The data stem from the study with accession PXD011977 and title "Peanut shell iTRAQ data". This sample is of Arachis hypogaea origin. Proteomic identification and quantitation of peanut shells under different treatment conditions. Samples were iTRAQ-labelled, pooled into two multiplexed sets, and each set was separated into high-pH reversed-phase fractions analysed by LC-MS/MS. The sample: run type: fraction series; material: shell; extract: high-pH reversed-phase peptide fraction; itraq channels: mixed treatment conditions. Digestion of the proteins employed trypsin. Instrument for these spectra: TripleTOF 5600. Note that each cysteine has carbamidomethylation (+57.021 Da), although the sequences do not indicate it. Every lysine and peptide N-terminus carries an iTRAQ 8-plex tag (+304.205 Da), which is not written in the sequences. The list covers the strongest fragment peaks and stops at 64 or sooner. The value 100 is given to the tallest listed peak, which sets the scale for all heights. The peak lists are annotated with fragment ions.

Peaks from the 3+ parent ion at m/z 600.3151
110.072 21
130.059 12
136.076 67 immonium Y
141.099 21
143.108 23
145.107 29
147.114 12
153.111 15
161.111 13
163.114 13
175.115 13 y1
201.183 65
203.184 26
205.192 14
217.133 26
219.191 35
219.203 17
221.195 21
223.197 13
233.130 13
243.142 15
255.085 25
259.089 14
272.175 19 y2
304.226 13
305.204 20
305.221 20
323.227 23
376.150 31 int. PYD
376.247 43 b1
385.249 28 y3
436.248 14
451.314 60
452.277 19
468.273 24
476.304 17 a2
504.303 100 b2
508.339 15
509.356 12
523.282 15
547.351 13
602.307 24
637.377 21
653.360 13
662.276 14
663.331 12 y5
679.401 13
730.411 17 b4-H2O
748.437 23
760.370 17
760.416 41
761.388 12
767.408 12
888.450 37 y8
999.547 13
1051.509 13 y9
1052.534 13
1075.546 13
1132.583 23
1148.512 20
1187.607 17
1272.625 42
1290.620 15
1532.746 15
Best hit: AQPFYGAPYDIPR
Match probability: 99%
Formula: C78[13C]7H123N20[15N]O22
Calculated monoisotopic mass: 1797.9357 Da
Mass error: -6.8 ppm